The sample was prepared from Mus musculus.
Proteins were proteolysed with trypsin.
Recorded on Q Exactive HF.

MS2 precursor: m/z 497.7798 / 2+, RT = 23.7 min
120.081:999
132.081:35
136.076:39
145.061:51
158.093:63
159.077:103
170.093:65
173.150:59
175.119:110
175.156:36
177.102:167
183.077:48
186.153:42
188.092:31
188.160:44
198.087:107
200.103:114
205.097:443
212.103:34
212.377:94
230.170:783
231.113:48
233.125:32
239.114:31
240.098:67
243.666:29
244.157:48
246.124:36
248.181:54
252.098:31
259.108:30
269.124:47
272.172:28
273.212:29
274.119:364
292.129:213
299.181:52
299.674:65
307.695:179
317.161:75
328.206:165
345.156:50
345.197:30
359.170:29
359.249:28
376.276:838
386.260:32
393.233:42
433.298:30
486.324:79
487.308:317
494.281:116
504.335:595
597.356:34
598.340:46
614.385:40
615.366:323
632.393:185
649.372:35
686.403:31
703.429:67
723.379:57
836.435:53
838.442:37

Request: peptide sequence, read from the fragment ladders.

Given a precursor m/z of 497.7798 and a charge of 2+, the neutral mass equals 993.545 Da.

y series, C-terminal end first, starting from the mass of water plus a proton (19.018):
y1 376.276: +357.258 = K(+229.16)
y2 504.335: +128.059 = Q
y3 632.393: +128.058 = Q
y4 703.429: +71.036 = A
End of the y ladder to MH+: 291.12 = a gap that could be Q + Y

b-ion ladder, read starting at the N-terminus, from a single proton (1.007):
b2 205.097: +204.090 = a gap that could be F + G
b3 292.129: +87.032 = S

What the steps support is [gap 204.090]SAQQK[+229.1629]; they leave the rest open.

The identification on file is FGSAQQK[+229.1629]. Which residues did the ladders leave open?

204.090 = FG (calculated 204.090)
Calculated mass 993.545 Da; observed 993.545 Da.

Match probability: 99%
Peak identities:
ion	m/z
y1	376.276
y2	504.335
y3	632.393
y4	703.429
b2	205.097
b3	292.129
y1-NH3	359.249
y2-H2O	486.324
y2-NH3	487.308
y3-H2O	614.385
y3-NH3	615.366
y4-NH3	686.403
b3-H2O	274.119
b4-H2O	345.156
a2	177.102
GS internal	145.061
SA internal	159.077
AQ internal	200.103
F immonium	120.081
cleaved tag	230.170